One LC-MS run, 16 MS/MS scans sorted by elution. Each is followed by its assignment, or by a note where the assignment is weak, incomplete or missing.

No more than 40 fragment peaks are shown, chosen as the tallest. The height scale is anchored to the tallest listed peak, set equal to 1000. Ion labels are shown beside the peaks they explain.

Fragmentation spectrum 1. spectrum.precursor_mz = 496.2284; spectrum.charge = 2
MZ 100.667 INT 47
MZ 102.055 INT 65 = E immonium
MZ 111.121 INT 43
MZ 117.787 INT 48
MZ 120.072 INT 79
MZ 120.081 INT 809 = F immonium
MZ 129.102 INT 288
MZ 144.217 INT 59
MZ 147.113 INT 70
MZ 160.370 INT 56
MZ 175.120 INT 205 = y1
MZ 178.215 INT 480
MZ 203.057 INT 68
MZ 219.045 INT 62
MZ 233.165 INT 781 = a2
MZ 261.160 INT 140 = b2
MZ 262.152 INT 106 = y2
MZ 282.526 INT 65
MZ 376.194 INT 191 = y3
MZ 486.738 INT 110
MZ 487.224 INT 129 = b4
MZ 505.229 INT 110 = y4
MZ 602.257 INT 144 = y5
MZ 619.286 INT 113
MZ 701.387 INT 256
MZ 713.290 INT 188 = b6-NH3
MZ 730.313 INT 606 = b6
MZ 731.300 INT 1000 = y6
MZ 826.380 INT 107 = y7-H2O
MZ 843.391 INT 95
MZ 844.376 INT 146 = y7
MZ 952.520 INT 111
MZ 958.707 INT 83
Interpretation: FLEN(-17.03)ENSR (0.70)
Measured neutral mass: 990.442 Da

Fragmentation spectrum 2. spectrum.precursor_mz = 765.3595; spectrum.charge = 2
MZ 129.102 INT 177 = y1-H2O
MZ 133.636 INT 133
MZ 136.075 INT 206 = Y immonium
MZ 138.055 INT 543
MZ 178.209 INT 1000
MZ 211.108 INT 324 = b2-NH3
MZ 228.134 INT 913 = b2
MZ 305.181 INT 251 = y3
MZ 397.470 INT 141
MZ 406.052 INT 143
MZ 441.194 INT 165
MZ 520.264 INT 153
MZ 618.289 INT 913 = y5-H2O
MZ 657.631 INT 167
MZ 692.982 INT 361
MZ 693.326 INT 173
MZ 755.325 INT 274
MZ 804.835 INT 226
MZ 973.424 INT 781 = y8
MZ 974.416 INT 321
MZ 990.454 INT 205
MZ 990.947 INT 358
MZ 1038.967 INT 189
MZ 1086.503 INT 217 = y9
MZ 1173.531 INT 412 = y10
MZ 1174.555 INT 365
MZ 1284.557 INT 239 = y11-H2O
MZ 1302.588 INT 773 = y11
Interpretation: VQESLSSYW(+15.99)ESAK (0.35)
Measured neutral mass: 1528.704 Da

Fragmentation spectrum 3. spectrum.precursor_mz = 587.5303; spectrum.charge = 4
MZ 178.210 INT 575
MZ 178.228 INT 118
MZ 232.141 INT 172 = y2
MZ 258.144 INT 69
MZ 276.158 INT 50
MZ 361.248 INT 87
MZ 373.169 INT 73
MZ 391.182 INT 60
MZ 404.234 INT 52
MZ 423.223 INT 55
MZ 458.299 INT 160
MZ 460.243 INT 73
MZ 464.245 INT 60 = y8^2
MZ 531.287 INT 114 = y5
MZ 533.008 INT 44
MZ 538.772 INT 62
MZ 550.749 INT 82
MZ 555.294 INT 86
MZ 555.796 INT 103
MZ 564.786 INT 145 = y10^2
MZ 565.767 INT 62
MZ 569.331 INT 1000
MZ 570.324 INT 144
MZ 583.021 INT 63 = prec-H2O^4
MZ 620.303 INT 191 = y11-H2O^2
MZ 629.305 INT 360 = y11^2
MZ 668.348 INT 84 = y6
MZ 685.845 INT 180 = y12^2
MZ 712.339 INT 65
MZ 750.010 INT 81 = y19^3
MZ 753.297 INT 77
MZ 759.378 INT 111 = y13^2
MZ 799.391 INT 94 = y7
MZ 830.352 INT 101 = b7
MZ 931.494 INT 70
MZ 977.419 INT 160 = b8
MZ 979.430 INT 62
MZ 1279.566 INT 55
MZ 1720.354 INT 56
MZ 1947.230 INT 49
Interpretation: VNKDDEEFIESNKMHAIN(+0.98)GR (0.98)
PTMs: deamidation on N18 | Theoretical neutral mass: 2346.0910 Da | Measured neutral mass: 2346.092 Da

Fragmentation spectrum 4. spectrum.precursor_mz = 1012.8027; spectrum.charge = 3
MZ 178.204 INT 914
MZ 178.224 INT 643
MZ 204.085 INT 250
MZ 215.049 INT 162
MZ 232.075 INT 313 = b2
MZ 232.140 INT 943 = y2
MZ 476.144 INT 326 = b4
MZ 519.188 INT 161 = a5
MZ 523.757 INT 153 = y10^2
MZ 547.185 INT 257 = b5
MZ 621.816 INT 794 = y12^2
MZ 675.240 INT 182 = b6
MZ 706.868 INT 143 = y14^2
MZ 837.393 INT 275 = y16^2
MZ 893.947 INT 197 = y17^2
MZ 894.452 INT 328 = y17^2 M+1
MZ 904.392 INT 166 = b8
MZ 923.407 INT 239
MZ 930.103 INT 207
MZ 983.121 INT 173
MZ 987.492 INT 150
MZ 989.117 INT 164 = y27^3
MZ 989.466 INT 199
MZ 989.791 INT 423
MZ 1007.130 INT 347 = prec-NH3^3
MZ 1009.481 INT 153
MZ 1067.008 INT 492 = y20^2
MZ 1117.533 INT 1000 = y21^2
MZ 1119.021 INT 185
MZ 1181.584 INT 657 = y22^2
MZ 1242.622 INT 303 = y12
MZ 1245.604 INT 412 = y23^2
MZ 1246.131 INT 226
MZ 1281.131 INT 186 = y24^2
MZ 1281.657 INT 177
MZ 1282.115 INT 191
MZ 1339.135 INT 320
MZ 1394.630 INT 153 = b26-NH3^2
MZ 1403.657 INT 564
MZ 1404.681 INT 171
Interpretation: AC(+57.02)EDAQKTC(+57.02)SVITC(+57.02)GIPVTNGTP(+15.99)GRDGR (0.35)
Measured neutral mass: 3035.386 Da

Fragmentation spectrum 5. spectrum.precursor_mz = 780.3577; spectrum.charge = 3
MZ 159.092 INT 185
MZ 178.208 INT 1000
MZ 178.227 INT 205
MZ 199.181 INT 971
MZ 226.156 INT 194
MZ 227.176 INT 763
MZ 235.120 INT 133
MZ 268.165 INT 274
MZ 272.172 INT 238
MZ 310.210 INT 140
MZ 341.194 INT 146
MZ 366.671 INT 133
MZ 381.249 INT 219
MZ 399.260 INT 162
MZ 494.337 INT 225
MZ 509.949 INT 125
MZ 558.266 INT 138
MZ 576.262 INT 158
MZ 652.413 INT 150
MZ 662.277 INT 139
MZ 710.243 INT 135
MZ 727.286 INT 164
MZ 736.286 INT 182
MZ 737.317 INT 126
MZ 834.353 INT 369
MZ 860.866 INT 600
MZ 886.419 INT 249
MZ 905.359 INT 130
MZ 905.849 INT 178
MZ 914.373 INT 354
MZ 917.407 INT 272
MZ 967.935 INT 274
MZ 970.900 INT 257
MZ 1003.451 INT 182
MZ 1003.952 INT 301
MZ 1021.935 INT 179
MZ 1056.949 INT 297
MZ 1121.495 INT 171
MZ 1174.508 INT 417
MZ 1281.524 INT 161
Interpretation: not identified
Measured neutral mass: 2338.051 Da

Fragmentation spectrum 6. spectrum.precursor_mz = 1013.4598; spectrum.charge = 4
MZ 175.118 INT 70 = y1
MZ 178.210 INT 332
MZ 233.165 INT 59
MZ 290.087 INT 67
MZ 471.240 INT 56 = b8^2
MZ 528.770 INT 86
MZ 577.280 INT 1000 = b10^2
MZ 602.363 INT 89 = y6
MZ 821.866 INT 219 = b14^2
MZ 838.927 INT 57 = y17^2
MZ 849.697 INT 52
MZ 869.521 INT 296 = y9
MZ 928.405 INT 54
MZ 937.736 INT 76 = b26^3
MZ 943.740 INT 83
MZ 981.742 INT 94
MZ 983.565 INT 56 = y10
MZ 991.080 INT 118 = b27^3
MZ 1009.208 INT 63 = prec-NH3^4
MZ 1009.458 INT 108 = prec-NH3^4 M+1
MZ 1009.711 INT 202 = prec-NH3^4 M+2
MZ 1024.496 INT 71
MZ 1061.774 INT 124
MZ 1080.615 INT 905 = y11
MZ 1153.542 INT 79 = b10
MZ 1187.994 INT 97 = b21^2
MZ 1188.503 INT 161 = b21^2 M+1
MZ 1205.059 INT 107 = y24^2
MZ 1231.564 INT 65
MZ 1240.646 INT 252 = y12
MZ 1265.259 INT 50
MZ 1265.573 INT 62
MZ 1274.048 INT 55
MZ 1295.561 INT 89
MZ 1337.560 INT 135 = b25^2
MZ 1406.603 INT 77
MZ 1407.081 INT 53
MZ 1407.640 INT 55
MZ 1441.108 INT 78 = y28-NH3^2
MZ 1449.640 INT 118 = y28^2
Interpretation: GSPVRQC(+57.02)RPN(+0.98)GMWDGETAVC(+57.02)DNGAGHC(+57.02)PNPGISLGAVR (0.90)
PTMs: carbamidomethylation on C7, deamidation on N10, carbamidomethylation on C20 and carbamidomethylation on C27 | Theoretical neutral mass: 4049.8102 Da | Measured neutral mass: 4049.810 Da

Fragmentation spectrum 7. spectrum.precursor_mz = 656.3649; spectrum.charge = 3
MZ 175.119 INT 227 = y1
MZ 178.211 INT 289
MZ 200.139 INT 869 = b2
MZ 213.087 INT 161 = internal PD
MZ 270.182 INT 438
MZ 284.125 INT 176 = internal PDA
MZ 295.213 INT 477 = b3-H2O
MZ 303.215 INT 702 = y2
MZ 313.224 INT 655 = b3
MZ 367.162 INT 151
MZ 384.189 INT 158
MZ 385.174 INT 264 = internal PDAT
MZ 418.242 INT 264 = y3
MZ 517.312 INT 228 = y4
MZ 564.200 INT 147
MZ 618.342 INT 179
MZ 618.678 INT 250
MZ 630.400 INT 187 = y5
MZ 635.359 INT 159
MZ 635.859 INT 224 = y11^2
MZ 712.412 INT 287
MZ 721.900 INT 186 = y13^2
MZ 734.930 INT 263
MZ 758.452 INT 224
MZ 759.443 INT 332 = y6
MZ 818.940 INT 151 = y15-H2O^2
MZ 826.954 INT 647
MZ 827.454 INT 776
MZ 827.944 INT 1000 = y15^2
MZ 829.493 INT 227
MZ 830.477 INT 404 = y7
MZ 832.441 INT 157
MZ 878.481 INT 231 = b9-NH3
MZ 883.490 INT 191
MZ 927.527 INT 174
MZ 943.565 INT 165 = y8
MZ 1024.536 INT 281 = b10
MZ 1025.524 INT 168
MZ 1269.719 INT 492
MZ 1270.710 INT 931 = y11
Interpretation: AKLPDATPTELAELVN(+0.98)KR (0.99)
PTMs: deamidation on N16 | Theoretical neutral mass: 1966.0735 Da | Measured neutral mass: 1966.073 Da

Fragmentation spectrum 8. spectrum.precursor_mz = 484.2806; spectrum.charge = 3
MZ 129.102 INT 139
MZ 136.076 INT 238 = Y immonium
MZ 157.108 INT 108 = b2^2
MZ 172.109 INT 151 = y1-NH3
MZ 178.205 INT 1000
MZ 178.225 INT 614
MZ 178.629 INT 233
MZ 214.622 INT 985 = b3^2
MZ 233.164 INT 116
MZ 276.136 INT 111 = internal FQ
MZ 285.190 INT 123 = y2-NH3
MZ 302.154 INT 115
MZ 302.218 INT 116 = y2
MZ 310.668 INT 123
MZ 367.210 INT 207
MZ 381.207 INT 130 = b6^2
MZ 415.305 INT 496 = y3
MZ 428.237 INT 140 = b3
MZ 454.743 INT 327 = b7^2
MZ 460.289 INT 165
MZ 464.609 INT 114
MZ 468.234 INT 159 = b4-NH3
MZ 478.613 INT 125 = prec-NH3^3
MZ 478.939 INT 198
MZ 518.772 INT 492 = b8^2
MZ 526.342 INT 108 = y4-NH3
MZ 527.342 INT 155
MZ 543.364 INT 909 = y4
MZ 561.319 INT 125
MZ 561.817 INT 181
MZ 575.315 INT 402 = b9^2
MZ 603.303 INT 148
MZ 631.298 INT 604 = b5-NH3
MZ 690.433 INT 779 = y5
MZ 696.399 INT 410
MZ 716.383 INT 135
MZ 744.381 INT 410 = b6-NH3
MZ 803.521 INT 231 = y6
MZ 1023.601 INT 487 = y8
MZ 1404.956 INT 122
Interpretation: RRDGYLFQLLR(+14.02) (0.90)
PTMs: methylation on R11 | Theoretical neutral mass: 1449.8205 Da | Measured neutral mass: 1449.820 Da

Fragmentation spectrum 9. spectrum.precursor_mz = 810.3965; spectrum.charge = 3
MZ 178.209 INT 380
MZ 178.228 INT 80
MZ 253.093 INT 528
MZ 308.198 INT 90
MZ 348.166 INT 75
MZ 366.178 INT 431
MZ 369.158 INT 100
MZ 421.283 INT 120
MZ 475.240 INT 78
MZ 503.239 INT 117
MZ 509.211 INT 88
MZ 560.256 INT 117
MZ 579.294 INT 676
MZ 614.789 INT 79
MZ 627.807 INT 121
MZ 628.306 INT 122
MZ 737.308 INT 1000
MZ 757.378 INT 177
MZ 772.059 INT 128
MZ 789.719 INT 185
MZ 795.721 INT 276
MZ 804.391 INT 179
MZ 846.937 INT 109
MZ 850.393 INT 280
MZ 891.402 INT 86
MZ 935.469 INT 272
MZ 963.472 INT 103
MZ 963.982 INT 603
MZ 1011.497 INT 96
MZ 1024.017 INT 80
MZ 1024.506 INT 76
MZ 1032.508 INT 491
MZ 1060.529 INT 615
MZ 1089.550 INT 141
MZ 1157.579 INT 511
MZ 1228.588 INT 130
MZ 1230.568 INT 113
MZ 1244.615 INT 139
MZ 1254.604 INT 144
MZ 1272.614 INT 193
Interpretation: no peptide assigned
Measured neutral mass: 2428.168 Da

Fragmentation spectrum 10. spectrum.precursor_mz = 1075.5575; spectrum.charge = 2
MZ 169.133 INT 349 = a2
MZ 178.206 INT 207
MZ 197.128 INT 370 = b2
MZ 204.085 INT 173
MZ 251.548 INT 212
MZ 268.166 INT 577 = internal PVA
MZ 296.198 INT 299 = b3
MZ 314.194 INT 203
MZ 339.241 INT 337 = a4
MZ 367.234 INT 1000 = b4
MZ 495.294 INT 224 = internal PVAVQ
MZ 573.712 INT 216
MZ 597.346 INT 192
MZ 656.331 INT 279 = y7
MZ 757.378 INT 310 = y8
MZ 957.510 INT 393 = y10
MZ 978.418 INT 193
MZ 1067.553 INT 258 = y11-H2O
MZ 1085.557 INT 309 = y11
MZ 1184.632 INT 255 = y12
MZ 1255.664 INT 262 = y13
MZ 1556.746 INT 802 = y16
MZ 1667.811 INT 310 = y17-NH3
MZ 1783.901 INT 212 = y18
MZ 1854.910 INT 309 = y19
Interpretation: VPVAVQGEDAVQSLTQGD(-18.01)GVAK (0.30)
Measured neutral mass: 2149.100 Da

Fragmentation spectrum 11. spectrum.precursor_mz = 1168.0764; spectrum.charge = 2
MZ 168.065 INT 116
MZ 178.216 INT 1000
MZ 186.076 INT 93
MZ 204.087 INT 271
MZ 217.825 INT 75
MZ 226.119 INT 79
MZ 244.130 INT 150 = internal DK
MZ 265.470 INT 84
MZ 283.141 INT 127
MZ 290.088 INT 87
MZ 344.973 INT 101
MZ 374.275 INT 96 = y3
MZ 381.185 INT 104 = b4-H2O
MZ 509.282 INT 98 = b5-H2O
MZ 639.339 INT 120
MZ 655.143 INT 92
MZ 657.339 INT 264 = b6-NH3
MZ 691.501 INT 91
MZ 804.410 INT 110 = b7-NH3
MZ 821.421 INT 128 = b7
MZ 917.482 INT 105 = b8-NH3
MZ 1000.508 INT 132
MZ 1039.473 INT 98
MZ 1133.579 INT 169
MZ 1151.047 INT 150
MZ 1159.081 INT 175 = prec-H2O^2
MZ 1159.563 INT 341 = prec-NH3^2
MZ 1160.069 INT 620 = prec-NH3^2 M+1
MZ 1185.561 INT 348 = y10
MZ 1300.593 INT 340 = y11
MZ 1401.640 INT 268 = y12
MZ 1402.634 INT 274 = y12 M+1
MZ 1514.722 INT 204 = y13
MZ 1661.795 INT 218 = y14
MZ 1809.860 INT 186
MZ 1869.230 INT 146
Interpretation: QVGNKFFLTN(+0.98)GEMMTFDKVK (0.90)
PTMs: deamidation on N10 | Theoretical neutral mass: 2334.1388 Da | Measured neutral mass: 2334.138 Da

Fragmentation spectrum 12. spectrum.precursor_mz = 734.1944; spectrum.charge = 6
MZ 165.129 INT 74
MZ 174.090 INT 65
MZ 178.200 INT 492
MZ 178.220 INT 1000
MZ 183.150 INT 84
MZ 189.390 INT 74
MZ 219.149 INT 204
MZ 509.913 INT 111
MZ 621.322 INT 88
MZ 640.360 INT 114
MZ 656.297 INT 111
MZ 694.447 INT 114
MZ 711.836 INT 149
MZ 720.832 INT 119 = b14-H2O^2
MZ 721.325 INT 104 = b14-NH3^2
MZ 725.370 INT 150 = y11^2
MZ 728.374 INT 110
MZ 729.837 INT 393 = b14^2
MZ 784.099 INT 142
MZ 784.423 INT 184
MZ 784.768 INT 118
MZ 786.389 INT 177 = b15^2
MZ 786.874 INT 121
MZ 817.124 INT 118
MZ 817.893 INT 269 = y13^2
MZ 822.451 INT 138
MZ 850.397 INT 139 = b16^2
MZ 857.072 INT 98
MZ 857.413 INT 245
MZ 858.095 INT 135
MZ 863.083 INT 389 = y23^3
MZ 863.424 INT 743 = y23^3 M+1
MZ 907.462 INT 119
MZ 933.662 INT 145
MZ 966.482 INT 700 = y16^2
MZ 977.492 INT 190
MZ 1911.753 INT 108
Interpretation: TPFITHPGYDTGNGIQLPGTSGQQPTVGQQMIFEEHGFRR with an M+1 precursor (0.55)
Measured neutral mass: 4399.123 Da (M+1 peak)

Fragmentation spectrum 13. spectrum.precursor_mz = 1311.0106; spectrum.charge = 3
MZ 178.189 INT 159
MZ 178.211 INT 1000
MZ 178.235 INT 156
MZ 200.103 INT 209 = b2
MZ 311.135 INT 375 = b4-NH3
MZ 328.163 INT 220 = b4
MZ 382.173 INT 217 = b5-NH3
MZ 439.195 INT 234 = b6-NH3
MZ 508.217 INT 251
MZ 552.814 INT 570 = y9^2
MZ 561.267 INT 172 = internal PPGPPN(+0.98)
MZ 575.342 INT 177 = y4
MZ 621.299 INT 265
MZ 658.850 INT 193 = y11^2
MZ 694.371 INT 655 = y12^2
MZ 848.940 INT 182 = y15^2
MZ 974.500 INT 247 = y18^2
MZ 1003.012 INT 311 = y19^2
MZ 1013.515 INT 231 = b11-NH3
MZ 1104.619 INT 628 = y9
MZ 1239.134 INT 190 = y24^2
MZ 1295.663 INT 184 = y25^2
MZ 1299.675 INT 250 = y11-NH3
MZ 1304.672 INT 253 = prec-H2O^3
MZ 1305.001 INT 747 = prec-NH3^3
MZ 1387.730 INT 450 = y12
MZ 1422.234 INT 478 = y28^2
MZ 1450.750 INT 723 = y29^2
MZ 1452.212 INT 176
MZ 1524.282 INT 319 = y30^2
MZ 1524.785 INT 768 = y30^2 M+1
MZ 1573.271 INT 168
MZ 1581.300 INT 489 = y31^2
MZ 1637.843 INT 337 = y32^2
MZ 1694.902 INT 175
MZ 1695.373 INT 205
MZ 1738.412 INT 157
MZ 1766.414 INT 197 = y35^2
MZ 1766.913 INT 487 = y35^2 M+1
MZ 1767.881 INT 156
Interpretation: QAGAAGSLLNFGPGVLSSGQLGPPGPPN(+0.98)APDHAALHPFRR with an M+1 precursor (0.90)
PTMs: deamidation on N28 | Theoretical neutral mass: 3929.0085 Da | Measured neutral mass: 3930.010 Da (M+1 peak)

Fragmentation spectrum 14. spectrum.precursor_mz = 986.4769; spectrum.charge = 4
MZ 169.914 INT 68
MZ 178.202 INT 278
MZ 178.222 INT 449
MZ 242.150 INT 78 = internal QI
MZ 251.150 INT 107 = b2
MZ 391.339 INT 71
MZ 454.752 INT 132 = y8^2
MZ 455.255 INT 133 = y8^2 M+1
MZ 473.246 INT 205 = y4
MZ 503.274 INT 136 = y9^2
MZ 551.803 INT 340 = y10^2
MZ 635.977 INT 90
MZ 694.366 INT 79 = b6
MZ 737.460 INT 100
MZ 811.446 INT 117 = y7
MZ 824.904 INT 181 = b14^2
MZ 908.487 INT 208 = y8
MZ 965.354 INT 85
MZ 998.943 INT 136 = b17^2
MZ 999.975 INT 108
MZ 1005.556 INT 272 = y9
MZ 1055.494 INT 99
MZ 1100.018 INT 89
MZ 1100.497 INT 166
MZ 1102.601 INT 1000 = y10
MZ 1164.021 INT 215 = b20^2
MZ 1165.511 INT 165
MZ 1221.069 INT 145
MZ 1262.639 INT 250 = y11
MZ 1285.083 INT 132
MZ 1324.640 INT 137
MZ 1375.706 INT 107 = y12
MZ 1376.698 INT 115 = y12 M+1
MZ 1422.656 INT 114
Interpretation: LHAVC(+57.02)IN(+0.98)GRWDPEVTC(+57.02)SMAQIQLC(+57.02)PPPPQIPNSR (0.75)
Measured neutral mass: 3941.878 Da

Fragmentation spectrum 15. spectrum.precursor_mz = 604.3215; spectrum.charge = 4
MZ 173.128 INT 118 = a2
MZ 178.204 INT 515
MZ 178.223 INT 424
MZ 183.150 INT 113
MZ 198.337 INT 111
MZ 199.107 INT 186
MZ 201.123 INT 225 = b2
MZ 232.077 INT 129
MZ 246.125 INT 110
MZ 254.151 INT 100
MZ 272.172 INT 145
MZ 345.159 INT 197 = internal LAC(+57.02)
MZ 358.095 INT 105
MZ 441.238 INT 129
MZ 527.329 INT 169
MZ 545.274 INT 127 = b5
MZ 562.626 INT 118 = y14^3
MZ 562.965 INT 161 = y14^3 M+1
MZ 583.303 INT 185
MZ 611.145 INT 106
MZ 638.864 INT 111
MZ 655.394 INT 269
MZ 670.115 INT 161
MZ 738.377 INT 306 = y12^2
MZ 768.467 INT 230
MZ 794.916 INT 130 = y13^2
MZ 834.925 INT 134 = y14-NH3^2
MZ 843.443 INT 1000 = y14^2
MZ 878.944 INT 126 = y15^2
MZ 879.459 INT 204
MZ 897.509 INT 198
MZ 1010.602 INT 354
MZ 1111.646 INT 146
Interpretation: VTLAC(+57.02)LAPLSGVHFQLW(+31.99)RGEK (0.30)
Measured neutral mass: 2413.257 Da

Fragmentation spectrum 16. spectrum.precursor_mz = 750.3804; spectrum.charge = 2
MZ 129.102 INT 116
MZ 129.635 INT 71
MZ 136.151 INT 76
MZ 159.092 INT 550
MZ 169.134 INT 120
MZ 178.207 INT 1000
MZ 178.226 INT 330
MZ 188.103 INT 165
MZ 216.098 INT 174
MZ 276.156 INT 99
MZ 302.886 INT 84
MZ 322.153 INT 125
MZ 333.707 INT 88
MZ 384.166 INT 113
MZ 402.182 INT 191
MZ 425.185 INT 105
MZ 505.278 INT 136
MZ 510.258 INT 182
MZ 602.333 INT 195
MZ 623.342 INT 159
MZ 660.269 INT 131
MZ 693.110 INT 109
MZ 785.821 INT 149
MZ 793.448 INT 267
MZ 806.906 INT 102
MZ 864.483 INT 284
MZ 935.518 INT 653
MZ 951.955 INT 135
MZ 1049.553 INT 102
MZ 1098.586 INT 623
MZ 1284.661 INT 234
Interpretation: no reliable match
Measured neutral mass: 1498.746 Da

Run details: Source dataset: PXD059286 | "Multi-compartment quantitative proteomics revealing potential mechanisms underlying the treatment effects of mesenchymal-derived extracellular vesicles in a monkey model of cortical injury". Derived from Macaca mulatta. Aged female rhesus monkeys received a cortical injury to the hand area of primary motor cortex and were given intravenous vehicle (PBS) or mesenchymal stromal cell-derived extracellular vesicles; brain tissue, CSF and plasma proteomes were profiled over time. These runs are depleted plasma collected 14 days after injury, before the second infusion, from six monkeys. Sample conditions: material: depleted plasma; health: cortical injury of primary motor cortex; time: 14 days after injury (before second infusion). Enzymatic digestion was performed using trypsin. The measurements used Orbitrap Fusion Lumos as the mass spectrometer and HCD for fragmentation.